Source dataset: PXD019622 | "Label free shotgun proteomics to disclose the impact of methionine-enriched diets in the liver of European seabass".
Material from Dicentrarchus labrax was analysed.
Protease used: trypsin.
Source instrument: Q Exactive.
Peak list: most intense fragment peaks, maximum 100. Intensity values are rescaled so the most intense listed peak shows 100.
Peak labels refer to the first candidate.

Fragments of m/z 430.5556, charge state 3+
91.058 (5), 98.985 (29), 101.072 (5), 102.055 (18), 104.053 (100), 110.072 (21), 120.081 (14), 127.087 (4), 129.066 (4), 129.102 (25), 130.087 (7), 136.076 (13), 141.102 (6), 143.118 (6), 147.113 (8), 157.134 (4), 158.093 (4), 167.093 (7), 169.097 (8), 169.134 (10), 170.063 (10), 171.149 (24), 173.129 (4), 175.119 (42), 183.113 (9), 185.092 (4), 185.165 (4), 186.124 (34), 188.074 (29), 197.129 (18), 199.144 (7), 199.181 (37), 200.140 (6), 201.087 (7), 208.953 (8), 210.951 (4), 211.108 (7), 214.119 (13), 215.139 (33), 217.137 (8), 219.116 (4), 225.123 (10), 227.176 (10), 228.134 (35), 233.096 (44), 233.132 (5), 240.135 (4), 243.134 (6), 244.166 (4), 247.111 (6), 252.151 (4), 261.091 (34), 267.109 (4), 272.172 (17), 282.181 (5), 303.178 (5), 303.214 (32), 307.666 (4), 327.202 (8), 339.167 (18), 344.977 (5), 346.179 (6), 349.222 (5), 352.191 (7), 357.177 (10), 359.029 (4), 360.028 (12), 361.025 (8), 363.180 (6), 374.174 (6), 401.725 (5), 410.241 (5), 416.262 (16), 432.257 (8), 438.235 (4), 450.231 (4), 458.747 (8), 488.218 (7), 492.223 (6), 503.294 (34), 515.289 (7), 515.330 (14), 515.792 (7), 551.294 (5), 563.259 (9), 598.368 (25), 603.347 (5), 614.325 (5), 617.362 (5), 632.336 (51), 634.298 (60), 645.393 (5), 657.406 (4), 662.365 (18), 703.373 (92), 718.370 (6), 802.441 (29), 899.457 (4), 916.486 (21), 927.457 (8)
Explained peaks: 175.119 = y1, 303.214 = y2, 432.257 = y3, 503.294 = y4, 252.151 = y4²⁺, 632.336 = y5, 703.373 = y6, 352.191 = y6²⁺, 802.441 = y7, 401.725 = y7²⁺, 916.486 = y8, 458.747 = y8²⁺, 515.289 = y9²⁺, 261.091 = b2, 374.174 = b3, 488.218 = b4, 158.093 = y1-NH3, 614.325 = y5-H2O, 307.666 = y5-H2O²⁺, 899.457 = y8-NH3, 450.231 = y8-NH3²⁺, 233.096 = a2, 346.179 = a3, 327.202 = internal INV, 339.167 = internal EIN-H2O, 357.177 = internal EIN, 102.055 = E immonium, 104.053 = M immonium, 515.792 = y9²⁺ iso1
Best match: MEINVAEAEKR, 99%
Formula: C53H92N16O19S | Protein: PX domain-containing protein (snx4, A0A8C4EZA6) | Protein positions: 43-53 | Species: Dicentrarchus labrax